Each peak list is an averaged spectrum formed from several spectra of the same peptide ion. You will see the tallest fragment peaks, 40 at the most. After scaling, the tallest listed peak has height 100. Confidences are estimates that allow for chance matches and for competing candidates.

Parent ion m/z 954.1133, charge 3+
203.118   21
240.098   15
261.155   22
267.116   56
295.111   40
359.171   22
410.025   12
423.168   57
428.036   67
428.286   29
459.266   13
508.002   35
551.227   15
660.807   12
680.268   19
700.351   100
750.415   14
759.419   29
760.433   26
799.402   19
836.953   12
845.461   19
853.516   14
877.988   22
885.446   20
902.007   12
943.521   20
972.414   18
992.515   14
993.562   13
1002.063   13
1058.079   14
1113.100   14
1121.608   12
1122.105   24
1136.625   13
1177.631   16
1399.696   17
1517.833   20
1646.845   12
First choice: M(ox)FQQEVT(ph)ITAPNGLH(ph)TRPAAQFVK
ID confidence: 60%
Other contenders: M(ox)FQQEVTIT(ph)APNGLH(ph)TRPAAQFVK - 30%
Too few site-determining ions to place the modification firmly.
Protein match: Phosphocarrier protein HPr (ptsH, P0AA04)
Location: 1-24
Protein's organism: Escherichia coli
Peak labels (best match): [(261.16, "y(4)^2"), (760.43, "y(7)"), (295.11, "b(2)"), (423.17, "b(3)"), (551.23, "b(4)"), (680.27, "b(5)"), (799.40, "y(14)-H2O^2"), (885.45, "y(16)-H2O^2"), (992.52, "y(18)-H3PO4^2"), (359.17, "b(3)-CH4SO"), (267.12, "a(2)")]

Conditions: The sample was taken from Escherichia coli. Precursor fragmentation: HCD.